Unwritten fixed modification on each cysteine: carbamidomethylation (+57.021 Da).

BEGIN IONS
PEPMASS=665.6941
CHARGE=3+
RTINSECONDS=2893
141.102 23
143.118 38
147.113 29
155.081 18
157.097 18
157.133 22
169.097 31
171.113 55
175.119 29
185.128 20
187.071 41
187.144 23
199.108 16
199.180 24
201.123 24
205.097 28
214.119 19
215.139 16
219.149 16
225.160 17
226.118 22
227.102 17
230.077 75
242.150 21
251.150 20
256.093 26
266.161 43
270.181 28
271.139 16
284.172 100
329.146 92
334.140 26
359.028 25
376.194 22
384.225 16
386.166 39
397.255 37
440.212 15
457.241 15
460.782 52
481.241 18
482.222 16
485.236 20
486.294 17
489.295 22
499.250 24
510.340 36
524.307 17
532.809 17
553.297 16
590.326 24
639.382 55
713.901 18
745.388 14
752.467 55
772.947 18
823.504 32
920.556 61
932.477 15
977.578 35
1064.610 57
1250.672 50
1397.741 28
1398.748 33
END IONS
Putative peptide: IGVNDVFGESGPALELLHK
Probability: 0.99
Mods: none; Chemical formula: C90H143N23O28; Monoisotopic mass: 1994.0473 Da; Precursor error: +6.6 ppm; Explained intensity: 78%; Cleavages seen: 16 of 18; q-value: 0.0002; Organism: Roseburia intestinalis; Order not shown by the fragments: I1-G2, G8-E9
Fragment annotation:
internal-PA-CO: 141.10
a2: 143.12
y1: 147.11
internal-GP: 155.08
internal-GV: 157.10
internal-AL-CO: 157.13
internal-PA: 169.10
b2: 171.11
internal-AL: 185.13
internal-GE: 187.07
internal-FG: 205.10
internal-VN: 214.12
internal-GPA: 226.12
internal-ND: 230.08
internal-LH: 251.15
y2-H2O: 266.16
b3: 270.18
internal-GVN: 271.14
y2: 284.17
internal-VND: 329.15
internal-FGE: 334.14
b4: 384.23
internal-GVND: 386.17
y3: 397.26
y8++: 460.78
b5-H2O: 481.24
b5-NH3: 482.22
y9++: 489.30
b5: 499.25
y4: 510.34
internal-PALEL: 524.31
y10++: 532.81
y5: 639.38
b7: 745.39
y6: 752.47
y7: 823.50
y8: 920.56
y18-H2O++: 932.48
y9: 977.58
y10: 1064.61
y12: 1250.67
y13: 1397.74
y13 isotope: 1398.75

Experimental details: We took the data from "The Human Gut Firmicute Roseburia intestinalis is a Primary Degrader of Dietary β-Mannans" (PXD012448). Material from Roseburia intestinalis L1-82 was analysed. Sample conditions: strain: L1-82; genome: PRJNA30005; medium: YCFA with 0.5% acetylated galactoglucomannan; time: mid-exponential phase. Digestion: trypsin. Fragment spectra were generated by HCD and measured on Q Exactive.